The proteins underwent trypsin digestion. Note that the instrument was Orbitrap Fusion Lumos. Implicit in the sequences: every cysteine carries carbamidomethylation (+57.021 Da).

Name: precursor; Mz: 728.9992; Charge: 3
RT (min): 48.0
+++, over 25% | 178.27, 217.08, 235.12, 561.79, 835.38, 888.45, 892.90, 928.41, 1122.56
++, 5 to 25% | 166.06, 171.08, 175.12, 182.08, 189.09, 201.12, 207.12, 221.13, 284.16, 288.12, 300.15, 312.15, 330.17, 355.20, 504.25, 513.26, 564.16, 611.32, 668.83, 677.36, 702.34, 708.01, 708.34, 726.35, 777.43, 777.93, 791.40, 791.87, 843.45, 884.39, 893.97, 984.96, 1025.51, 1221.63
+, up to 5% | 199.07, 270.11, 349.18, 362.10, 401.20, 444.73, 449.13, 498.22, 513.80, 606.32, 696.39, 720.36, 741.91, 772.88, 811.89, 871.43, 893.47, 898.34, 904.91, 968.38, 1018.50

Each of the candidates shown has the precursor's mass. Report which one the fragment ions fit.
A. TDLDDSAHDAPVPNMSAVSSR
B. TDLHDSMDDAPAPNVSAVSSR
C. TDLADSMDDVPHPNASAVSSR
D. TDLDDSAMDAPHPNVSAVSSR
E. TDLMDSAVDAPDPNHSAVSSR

Choice C (TDLADSMDDVPHPNASAVSSR). Matched fragment ions of the b and y series: 7 for A, 7 for B, 23 for C, 10 for D and 8 for E.

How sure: high
Interpreted peaks: 175.12 = y1; 349.18 = y3; 606.32 = y6; 677.36 = y7; 791.40 = y8; 888.45 = y9; 444.73 = y9++; 1025.51 = y10; 513.26 = y10++; 1122.56 = y11; 561.79 = y11++; 1221.63 = y12; 611.32 = y12++; 668.83 = y13++; 726.35 = y14++; 791.87 = y15++; 835.38 = y16++; 892.90 = y17++; 928.41 = y18++; 984.96 = y19++; 217.08 = b2; 330.17 = b3; 401.20 = b4; 871.43 = y9-NH3; 504.25 = y10-H2O++; 199.07 = b2-H2O; 312.15 = b3-H2O; 498.22 = b5-H2O; 189.09 = a2; 207.12 = int. PH-CO; 235.12 = int. PH; 300.15 = int. DLA; 362.10 = int. MDD; 449.13 = int. DSMD